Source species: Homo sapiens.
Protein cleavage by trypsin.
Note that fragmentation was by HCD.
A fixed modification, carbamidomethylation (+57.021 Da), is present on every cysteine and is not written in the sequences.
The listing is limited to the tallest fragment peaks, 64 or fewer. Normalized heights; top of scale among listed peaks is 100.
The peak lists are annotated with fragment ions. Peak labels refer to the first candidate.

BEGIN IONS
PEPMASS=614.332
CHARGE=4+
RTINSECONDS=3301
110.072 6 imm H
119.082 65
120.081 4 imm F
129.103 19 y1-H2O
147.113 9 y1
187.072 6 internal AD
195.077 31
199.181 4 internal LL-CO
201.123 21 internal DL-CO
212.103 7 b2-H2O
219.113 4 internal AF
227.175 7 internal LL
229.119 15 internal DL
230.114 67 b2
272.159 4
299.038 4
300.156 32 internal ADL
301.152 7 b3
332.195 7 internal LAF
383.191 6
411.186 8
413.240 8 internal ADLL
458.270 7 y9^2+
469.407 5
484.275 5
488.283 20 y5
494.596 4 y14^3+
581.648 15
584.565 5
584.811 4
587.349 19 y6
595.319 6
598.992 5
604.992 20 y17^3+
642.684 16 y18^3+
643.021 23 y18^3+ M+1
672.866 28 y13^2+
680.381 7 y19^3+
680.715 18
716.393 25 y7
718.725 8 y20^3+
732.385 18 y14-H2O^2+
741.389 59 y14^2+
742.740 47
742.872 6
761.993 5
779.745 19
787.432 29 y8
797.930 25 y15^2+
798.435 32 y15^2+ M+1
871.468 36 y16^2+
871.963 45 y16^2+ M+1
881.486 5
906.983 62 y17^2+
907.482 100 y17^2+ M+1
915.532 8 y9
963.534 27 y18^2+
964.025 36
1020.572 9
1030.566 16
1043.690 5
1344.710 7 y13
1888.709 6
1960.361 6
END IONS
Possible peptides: {"TQADLLAFLHSQVDKAEVNAGVK": 0.99}
Monoisotopic mass: 2453.2914 Da | Matched intensity: 71% | Source protein: Chondroitin sulfate N-acetylgalactosaminyltransferase 1 (CSGALNACT1, Q8TDX6) | Position in protein: 116-138 | Taxon: Homo sapiens | Order not fixed by the main ion series: T1-Q2, S11-D14, N19-V22